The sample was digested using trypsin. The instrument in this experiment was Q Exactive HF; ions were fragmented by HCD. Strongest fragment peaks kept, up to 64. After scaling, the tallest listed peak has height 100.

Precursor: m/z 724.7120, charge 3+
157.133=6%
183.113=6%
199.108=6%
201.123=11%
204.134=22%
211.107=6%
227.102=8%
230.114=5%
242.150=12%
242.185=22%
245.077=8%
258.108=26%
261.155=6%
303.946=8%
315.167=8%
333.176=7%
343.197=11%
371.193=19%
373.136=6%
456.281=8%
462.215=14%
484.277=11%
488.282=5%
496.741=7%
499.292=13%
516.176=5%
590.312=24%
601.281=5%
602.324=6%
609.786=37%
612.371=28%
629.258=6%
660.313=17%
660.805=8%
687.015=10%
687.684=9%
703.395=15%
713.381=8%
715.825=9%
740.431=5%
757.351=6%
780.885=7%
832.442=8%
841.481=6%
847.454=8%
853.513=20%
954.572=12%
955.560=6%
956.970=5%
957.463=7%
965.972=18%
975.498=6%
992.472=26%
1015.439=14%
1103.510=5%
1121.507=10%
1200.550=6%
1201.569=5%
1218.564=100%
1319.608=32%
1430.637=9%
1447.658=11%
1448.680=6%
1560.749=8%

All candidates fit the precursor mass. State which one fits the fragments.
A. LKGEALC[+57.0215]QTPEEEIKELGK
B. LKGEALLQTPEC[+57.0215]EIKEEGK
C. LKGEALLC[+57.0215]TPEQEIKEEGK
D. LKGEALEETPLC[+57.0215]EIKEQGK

Option B. The b and y ions that match come to 7 for A, 22 for B, 13 for C and 7 for D.

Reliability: 0.99
Assigned peaks: 199.108 (internal TP) | 204.134 (y2+) | 227.102 (internal PE) | 230.114 (internal QT) | 242.150 (internal LQ) | 242.185 (b2+) | 258.108 (internal GEA) | 315.167 (y3-H2O+) | 333.176 (y3+) | 343.197 (y6-H2O++) | 371.193 (internal GEAL) | 456.281 (internal LLQT) | 462.215 (y4+) | 496.741 (y8++) | 499.292 (b5+) | 516.176 (internal PEC[+57.0215]E) | 590.312 (y5+) | 601.281 (y10-NH3++) | 609.786 (y10++) | 612.371 (b6+) | 629.258 (internal PEC[+57.0215]EI) | 660.313 (y11++) | 687.015 (y18+++) | 703.395 (y6+) | 715.825 (y12-NH3++) | 757.351 (internal PEC[+57.0215]EIK) | 780.885 (y13++) | 832.442 (y7+) | 847.454 (b15-NH3++) | 853.513 (b8+) | 954.572 (b9+) | 956.970 (y17-H2O++) | 957.463 (y17-NH3++) | 965.972 (y17++) | 992.472 (y8+) | 1103.510 (y9-H2O+) | 1121.507 (y9+) | 1200.550 (y10-H2O+) | 1218.564 (y10+) | 1319.608 (y11+) | 1430.637 (y12-NH3+) | 1447.658 (y12+) | 1560.749 (y13+)